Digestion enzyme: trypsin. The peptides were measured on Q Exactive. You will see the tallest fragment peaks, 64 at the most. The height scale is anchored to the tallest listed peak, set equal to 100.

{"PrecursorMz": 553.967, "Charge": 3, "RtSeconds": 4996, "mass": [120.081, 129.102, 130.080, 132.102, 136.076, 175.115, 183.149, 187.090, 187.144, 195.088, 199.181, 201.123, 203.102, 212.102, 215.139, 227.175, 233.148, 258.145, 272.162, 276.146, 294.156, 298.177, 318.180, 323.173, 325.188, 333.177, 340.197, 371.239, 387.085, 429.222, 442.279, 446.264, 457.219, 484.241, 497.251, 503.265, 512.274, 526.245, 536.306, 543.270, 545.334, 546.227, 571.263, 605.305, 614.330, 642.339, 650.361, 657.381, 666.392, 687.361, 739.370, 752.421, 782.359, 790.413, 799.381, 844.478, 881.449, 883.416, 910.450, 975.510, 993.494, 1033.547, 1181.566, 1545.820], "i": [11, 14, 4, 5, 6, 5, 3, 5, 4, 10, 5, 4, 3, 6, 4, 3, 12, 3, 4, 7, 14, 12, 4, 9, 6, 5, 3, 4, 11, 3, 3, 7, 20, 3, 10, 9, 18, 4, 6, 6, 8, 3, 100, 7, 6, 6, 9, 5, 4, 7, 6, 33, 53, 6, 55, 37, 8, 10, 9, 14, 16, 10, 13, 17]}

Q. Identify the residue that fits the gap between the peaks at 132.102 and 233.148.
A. A difference of 101.046 is observed; it matches threonine (T), residue mass 101.048.

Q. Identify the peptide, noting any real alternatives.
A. HGVYNPNKIFGVTTL (99%)

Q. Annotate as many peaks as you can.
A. 120.08 Imm-F, 132.10 y1, 136.08 Imm-Y, 195.09 b2, 201.12 int VT, 203.10 int TT, 212.10 int NP, 215.14 y2-H2O, 233.15 y2, 258.15 int GVT, 276.15 b3-H2O, 294.16 b3, 318.18 int IFG, 340.20 int PNK, 429.22 a4, 457.22 b4, 503.27 b9-H2O^2, 512.27 b9^2, 536.31 y10-H2O^2, 543.27 a5, 571.26 b5, 605.31 b11-H2O^2, 782.36 b7, 910.45 b8

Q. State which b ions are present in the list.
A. b2, b3, b4, b5, b7, b8 and b9.

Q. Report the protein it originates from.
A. Malate dehydrogenase, mitochondrial (Mdh2, P08249), residues 158 to 172.

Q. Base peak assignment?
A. What appears at m/z 571.263 is b5, namely the first 5 residues (HGVYN), charge 1+.

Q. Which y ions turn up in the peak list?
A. y1 and y2.